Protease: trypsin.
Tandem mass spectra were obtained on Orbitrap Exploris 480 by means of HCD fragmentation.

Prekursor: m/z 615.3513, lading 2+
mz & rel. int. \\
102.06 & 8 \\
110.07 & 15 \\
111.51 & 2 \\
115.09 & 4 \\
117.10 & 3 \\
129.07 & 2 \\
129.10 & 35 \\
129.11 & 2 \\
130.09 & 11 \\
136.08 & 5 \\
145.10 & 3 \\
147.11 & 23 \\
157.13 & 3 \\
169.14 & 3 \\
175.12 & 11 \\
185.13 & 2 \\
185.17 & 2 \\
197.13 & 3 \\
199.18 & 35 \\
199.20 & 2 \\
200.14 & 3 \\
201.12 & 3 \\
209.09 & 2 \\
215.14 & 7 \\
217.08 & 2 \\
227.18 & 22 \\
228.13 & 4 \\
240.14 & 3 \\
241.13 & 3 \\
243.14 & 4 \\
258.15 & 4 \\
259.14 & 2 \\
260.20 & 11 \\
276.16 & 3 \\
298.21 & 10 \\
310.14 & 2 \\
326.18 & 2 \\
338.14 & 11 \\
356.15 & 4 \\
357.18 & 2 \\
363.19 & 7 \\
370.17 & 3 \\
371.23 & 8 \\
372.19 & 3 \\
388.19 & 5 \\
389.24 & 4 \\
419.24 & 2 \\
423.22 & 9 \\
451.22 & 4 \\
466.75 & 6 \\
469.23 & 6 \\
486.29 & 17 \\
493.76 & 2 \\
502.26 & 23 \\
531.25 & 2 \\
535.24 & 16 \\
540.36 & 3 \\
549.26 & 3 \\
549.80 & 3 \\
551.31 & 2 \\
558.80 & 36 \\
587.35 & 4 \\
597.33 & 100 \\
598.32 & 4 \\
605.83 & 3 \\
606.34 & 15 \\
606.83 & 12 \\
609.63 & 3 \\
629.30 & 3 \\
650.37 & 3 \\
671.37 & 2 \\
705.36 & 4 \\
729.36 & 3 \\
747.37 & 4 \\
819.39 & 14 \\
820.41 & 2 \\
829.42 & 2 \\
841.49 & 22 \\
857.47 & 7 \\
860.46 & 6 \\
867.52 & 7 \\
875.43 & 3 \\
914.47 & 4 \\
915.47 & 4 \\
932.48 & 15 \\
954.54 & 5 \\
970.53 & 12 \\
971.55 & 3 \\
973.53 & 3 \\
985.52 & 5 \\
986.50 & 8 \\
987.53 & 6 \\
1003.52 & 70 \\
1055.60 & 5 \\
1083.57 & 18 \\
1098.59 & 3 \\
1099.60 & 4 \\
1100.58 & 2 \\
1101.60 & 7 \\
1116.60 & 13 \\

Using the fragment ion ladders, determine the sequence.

The precursor's neutral mass is 1228.688 Da, given m/z 615.3513 and charge 2+.

In the y series, reading runs from the C-terminus and begins at water plus a proton (19.018):
y1 147.11: +128.09 = K
y2 276.16: +129.05 = E
y3 363.19: +87.03 = S
y 549.26: +186.07 = a gap, perhaps W, or A + D, or E + G
y 705.36: +156.10 = R
y 819.39: +114.03 = N
y 932.48: +113.09 = L/I
y 1003.52: +71.04 = A
y 1116.60: +113.08 = L/I
The whole peptide (MH+) lies 113.10 above the last y ion, matching L/I

b series, reading in from the N-terminus, initial value a proton (1.007):
b2 227.18: +226.17 = a mass that would fit L/I + L/I
b3 298.21: +71.03 = A
b 867.52: +569.31 = a gap (residues unknown)
b 954.54: +87.02 = S
b 1083.57: +129.03 = E
Gap between the last b ion and the whole peptide (MH+, less water): 128.11 = K

Result: LLALNR(186.07 Da)SEK, incomplete where a mass is shown. L stands for leucine or isoleucine, which have the same mass.

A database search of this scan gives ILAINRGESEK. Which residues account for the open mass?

Gap 186.07 -> GE (186.064)
The whole peptide comes to 1228.678 Da, against 1228.688 measured.

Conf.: firm, 99%
Annotation: 102.06 imm. E, 129.10 y1-H2O, 129.11 imm. R, 130.09 y1-NH3, 147.11 y1, 157.13 LA-CO internal, 185.13 LA internal, 199.18 a2, 200.14 IN-CO internal, 217.08 ES internal, 227.18 b2, 228.13 IN internal, 258.15 y2-H2O, 276.16 y2, 298.21 b3, 363.19 y3, 466.75 y8²⁺, 493.76 y9-NH3²⁺, 502.26 y9²⁺, 531.25 y5-H2O, 549.26 y5, 549.80 y10-H2O²⁺, 558.80 y10²⁺, 606.34 precursor-H2O²⁺, 606.83 precursor-NH3²⁺, 705.36 y6, 819.39 y7, 867.52 b8, 914.47 y8-H2O, 915.47 y8-NH3, 932.48 y8, 954.54 b9, 985.52 y9-H2O, 986.50 y9-NH3, 1003.52 y9, 1083.57 b10, 1098.59 y10-H2O, 1116.60 y10